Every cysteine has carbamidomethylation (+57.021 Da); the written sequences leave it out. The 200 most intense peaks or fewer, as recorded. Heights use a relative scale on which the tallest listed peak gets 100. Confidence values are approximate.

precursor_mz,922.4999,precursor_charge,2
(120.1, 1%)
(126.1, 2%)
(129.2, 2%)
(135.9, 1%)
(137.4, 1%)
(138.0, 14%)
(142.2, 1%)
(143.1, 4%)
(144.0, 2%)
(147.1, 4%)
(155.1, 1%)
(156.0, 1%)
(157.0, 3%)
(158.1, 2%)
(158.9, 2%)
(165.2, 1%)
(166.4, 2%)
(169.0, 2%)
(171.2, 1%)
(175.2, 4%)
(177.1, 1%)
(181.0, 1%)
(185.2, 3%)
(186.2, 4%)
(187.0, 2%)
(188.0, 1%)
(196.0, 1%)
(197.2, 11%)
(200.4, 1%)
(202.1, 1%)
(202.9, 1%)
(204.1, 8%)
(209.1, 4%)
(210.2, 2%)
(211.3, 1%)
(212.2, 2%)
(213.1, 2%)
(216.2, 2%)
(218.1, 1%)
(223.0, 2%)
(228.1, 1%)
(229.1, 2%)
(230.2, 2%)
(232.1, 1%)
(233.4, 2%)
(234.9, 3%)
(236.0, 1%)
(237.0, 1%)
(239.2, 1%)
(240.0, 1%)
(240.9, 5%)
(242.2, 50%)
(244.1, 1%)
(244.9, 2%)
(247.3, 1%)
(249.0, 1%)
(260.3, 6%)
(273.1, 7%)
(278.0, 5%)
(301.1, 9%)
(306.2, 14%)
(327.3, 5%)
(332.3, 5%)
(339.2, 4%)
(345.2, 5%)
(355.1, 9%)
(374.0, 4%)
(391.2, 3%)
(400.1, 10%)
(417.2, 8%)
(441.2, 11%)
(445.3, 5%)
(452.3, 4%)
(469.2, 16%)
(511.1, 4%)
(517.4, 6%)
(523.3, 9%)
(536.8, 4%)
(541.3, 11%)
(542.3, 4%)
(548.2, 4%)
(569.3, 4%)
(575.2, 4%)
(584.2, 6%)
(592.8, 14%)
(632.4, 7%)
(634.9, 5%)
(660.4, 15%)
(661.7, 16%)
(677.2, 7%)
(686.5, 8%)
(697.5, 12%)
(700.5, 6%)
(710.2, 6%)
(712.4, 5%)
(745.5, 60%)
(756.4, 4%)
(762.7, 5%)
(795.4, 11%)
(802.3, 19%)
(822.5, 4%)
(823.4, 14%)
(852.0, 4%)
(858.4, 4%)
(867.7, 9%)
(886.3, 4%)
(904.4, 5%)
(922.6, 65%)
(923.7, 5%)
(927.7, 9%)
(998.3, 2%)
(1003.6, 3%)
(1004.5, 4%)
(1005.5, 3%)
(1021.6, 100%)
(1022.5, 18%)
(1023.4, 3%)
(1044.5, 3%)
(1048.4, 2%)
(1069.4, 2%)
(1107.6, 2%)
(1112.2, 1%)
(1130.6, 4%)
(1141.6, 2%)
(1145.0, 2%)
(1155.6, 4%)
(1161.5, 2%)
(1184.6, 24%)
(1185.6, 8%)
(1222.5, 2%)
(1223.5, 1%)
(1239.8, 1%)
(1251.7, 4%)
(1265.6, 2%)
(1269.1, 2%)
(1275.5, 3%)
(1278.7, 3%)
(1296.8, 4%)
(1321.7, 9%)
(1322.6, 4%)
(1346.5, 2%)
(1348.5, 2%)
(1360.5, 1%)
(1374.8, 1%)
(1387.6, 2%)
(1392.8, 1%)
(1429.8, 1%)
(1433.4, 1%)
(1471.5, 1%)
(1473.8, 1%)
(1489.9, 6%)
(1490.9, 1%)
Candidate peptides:
1. AAVIPAHYPGHGGATVVAR (confident, 99%)
Modified residues: none | Calculated monoisotopic mass: 1842.9853 Da | Explained intensity: 47% | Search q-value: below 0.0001 | Taxon: Mycolicibacterium smegmatis | Residues the ladder does not order: P9-G10, H11-V16, V17-A18
Annotation: 175.2 (y1), 345.2 (y3), 867.7 (y9), 1021.6 (y11), 1184.6 (y12), 592.8 (y12^2), 1321.7 (y13), 661.7 (y13^2), 1489.9 (y15), 745.5 (y15^2), 802.3 (y16^2), 143.1 (b2), 242.2 (b3), 355.1 (b4), 452.3 (b5), 523.3 (b6), 660.4 (b7), 823.4 (b8), 712.4 (y8-H2O), 1003.6 (y11-H2O), 1004.5 (y11-NH3), 632.4 (a7), 795.4 (a8), 1005.5 (y11-NH3 13C), 1022.5 (y11 13C), 1185.6 (y12 13C), 1322.6 (y13 13C), 1490.9 (y15 13C)

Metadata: Sampled organism(s): Mycolicibacterium smegmatis. Experimental condition: material: whole cells; medium: Middlebrook 7H9; time: mid-exponential phase (OD600 0.8); genotype: nagA deletion mutant. Enzyme: trypsin. Measurements were performed with Orbitrap Fusion as the instrument. Expect fragment mass errors of up to 0.5 m/z.